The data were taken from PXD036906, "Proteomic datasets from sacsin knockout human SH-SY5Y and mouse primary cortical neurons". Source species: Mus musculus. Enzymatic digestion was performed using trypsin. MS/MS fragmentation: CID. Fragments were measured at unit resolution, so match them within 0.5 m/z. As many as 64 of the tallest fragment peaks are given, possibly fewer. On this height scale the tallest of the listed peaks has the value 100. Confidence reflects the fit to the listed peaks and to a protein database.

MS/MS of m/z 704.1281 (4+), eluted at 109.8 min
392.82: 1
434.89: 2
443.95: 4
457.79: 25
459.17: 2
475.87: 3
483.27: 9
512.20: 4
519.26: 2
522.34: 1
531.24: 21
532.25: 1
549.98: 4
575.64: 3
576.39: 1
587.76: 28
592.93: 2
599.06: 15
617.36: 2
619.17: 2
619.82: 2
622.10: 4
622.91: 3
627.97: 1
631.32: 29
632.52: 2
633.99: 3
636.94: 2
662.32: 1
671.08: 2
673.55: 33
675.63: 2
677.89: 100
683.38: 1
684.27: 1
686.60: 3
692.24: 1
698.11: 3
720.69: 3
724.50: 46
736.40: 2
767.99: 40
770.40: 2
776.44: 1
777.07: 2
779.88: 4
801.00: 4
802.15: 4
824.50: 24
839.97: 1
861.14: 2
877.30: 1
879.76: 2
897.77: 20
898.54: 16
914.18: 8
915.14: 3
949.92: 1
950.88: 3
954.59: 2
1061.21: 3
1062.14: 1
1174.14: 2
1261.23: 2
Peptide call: [+229.1629]-NNNDNIFLSPLSISTAFAM[+57.0215]TK[+229.1629] (confidence 35%)
What each peak is:
m/z 631.32: b9++
m/z 587.76: b8++
m/z 457.79: b2 or b6++
m/z 531.24: b7++
m/z 914.18: b6
m/z 779.88: b12++
m/z 801.00: b5
m/z 915.14: b6 M+1
m/z 1061.21: b7
m/z 459.17: y2-H2O
m/z 1062.14: b7 M+1